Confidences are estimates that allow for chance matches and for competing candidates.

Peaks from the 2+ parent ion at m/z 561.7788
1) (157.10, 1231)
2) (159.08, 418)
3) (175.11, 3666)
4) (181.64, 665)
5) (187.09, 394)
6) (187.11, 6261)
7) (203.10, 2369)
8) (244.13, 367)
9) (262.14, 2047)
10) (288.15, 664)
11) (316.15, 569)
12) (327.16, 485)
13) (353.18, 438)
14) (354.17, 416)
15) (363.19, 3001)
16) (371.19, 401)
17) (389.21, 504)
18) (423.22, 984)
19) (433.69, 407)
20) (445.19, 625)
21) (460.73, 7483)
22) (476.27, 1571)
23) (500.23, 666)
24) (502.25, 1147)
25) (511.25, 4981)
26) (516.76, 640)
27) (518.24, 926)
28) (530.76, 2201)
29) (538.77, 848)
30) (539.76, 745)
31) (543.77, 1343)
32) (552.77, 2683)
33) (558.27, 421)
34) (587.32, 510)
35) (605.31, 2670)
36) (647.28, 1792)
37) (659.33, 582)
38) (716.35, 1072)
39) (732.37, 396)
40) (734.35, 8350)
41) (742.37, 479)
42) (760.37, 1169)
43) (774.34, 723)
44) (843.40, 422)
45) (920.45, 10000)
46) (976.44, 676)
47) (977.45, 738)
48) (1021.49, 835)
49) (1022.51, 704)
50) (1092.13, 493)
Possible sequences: {"TTK[+58.0055]EEITDK": "likely, 75%"}
What each peak is:
920.45 y7
734.35 y6
460.73 y7++
511.25 y8++
175.11 a2
363.19 y3
552.77 precursor-H2O++
605.31 y5
203.10 b2
262.14 y2
647.28 b5
476.27 y4
760.37 b6
502.25 y8-H2O++
716.35 y6-H2O
518.24 b4
977.45 b8 M+1
976.44 b8
500.23 b4-H2O
288.15 int(TK[+58.0055])
316.15 int(K[+58.0055]E)
389.21 b3
843.40 b7-H2O
558.27 int(K[+58.0055]EEI)
371.19 b3-H2O
732.37 a6
244.13 y2-H2O

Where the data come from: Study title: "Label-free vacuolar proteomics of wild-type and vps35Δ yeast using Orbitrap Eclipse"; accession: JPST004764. This one is from Saccharomyces cerevisiae. Sample details: strain: BY4741; material: isolated vacuoles; genotype: vps35 deletion; time: stationary phase. Proteins were subjected to digestion with trypsin. Mass spectrometer Orbitrap Eclipse, fragmentation HCD.